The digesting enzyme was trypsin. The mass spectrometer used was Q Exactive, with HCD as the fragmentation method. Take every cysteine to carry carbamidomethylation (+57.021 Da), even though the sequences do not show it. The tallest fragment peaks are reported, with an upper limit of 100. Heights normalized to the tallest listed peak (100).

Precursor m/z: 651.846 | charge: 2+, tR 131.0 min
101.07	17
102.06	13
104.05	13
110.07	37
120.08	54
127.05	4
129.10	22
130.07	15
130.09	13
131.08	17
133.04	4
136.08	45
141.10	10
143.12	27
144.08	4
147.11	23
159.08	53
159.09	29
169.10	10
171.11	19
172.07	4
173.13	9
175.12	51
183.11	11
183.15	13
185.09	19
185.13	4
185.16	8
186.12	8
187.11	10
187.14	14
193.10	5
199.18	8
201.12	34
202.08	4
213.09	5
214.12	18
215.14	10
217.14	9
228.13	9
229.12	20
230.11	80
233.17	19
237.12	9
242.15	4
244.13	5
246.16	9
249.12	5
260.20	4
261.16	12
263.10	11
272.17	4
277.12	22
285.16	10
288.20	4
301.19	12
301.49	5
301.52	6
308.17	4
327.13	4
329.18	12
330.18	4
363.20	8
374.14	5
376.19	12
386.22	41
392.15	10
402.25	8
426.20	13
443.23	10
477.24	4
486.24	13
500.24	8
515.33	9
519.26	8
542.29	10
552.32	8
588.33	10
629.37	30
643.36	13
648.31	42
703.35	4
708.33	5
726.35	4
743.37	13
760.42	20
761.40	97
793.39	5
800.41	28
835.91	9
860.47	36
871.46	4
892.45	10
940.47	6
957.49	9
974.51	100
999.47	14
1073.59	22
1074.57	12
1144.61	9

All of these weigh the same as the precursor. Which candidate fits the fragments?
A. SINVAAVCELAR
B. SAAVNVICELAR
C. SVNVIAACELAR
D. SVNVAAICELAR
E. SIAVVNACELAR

SAAVNVICELAR, candidate B. Matched b and y ions per candidate: 4 for A, 13 for B, 4 for C, 6 for D and 4 for E.

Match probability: 0.99
Fragment assignments:
102.06,Imm-E
131.08,a2
133.04,Imm-C(cam)
159.08,b2
175.12,y1
230.11,b3
242.15,internal-AAV
246.16,y2
285.16,internal-AVN
301.19,a4
329.18,b4
426.20,b5-NH3
443.23,b5
542.29,b6
648.31,y5
761.40,y6
860.47,y7
957.49,y8-NH3
974.51,y8
1073.59,y9
1144.61,y10